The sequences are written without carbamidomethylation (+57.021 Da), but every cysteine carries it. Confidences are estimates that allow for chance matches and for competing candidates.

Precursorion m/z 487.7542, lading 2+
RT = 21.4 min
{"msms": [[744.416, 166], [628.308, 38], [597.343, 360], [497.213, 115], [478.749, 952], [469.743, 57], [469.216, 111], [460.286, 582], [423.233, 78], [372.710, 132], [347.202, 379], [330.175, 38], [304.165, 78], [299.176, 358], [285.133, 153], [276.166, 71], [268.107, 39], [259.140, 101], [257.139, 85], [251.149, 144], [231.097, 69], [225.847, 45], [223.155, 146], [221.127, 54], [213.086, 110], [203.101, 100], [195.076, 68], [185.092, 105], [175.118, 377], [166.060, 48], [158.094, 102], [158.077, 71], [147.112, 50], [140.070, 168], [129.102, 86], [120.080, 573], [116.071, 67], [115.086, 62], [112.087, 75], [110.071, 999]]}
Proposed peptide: ETFHLATR - 0.99
Mods: none
Chemical formula: C43H67N13O13
Monoisotopic mass: 973.4981 Da
Matched intensity: 85%
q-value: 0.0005
From protein: Protein polybromo-1 (PBRM1, Q86U86)
Observed mass: 973.494 Da
Termini: one end was not made by the enzyme
Annotated peaks:
- y1, 175.118
- y2, 276.166
- y3, 347.202
- y4, 460.286
- y5, 597.343
- y5^2, 299.176
- y6, 744.416
- y6^2, 372.710
- y7^2, 423.233
- b2, 231.097
- b5, 628.308
- y1-NH3, 158.094
- y2-NH3, 259.140
- y3-NH3, 330.175
- b2-H2O, 213.086
- b4-H2O, 497.213
- a2, 203.101
- prec-H2O^2, 478.749
- int. HL-CO, 223.155
- int. HL, 251.149
- int. FH-CO, 257.139
- int. FH, 285.133
- Imm-H, 110.071
- Imm-R-NH3, 112.087
- Imm-F, 120.080

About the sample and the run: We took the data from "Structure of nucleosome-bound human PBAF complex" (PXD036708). The analysed material came from Homo sapiens. Structural study of the recombinant 13-subunit human PBAF chromatin remodeling complex bound to an in vitro acetylated nucleosome in the ADP-BeF3 state. Cross-linking mass spectrometry of the PBAF-nucleosome complex supported cryo-EM model building; the three runs are repeat injections of one cross-linked sample. Sample details: strain: Expi293F; material: purified recombinant PBAF complex bound to acetylated nucleosome; treatment: DSS cross-linking with ADP-BeF3. The proteins had been digested by trypsin. Acquisition: HCD on Q Exactive.